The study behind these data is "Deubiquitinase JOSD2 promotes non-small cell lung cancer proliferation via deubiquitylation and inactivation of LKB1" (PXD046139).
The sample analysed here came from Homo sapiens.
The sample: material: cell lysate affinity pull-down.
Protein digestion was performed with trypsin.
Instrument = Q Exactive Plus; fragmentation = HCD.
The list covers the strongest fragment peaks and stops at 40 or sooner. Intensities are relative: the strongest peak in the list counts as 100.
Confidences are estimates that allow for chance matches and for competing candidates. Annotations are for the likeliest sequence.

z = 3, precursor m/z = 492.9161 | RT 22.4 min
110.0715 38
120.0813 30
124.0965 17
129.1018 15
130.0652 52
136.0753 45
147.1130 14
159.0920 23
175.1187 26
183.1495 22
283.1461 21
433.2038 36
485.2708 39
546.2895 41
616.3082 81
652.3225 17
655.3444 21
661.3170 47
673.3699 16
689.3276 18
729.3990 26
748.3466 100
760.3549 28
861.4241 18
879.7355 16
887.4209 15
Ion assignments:
175.12 → y1
433.20 → y3
485.27 → b4
546.29 → y4
616.31 → b5
661.32 → y5
729.40 → b6
748.35 → y6
861.42 → y7
Sequences that fit:
#1 KQEVMISDLEER	0.99
PTMs: none
Chemical formula: C61H105N17O23S
Precursor mass error: -1.7 ppm
Bond coverage: 7 of 11
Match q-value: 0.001
From protein: Myosin-10 (MYH10, P35580)
Species: Homo sapiens
Precursor neutral mass: 1475.726 Da
Peptide ends: one end was not made by the enzyme